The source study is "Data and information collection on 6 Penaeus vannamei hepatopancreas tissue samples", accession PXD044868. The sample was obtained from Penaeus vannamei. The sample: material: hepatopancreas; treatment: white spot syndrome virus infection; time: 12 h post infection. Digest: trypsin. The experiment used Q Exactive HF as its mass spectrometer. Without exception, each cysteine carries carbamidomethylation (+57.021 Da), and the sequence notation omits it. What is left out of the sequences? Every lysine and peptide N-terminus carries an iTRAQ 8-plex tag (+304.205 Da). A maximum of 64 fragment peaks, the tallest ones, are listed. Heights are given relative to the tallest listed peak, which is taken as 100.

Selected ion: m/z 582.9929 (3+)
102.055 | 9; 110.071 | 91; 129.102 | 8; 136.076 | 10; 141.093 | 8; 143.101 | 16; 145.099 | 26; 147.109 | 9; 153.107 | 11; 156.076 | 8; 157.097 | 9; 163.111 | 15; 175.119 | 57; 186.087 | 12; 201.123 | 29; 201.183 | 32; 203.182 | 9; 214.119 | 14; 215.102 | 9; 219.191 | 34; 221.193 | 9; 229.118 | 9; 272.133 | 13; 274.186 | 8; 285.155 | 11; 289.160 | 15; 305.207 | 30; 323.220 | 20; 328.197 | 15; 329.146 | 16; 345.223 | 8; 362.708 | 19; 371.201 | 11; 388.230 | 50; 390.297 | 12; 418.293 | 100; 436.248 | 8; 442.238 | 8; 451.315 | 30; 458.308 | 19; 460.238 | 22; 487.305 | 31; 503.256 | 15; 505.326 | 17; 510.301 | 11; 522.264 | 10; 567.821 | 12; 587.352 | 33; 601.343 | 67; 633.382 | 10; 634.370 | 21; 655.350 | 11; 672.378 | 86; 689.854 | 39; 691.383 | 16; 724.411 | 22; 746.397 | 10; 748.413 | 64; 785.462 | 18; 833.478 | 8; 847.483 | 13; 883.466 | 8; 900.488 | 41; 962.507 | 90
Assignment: ISEGGVDIANVVNR (99%)
Chemical formula: C67[13C]7H127N22[15N]O25
Calculated mass: 1745.9579 Da
Error: -0.6 ppm
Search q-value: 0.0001
Source protein: Prolyl 3-hydroxylase 1 (C7M84_009034, A0A423T7Z1)
Position in protein: 178-191
Species: Penaeus vannamei
Observed mass: 1745.957 Da
Cleavage: one end was not made by the enzyme
Residues whose order the peaks leave open: N10-V11
Peak annotations: imm. E = 102.055, int. GV-CO = 129.102, int. GV = 157.097, y1 = 175.119, int. AN = 186.087, int. DI-CO = 201.123, int. NV = 214.119, int. VD = 215.102, int. DI = 229.118, y2-NH3 = 272.133, int. ANV = 285.155, y2 = 289.160, int. GGVD = 329.146, y3-NH3 = 371.201, y3 = 388.230, a1 = 390.297, b1 = 418.293, y8-NH3²⁺ = 442.238, b2 = 505.326, y5 = 601.343, b3 = 634.370, y6-NH3 = 655.350, y6 = 672.378, b5 = 748.413, y7 = 785.462, b6 = 847.483, y8-NH3 = 883.466, y8 = 900.488, b7 = 962.507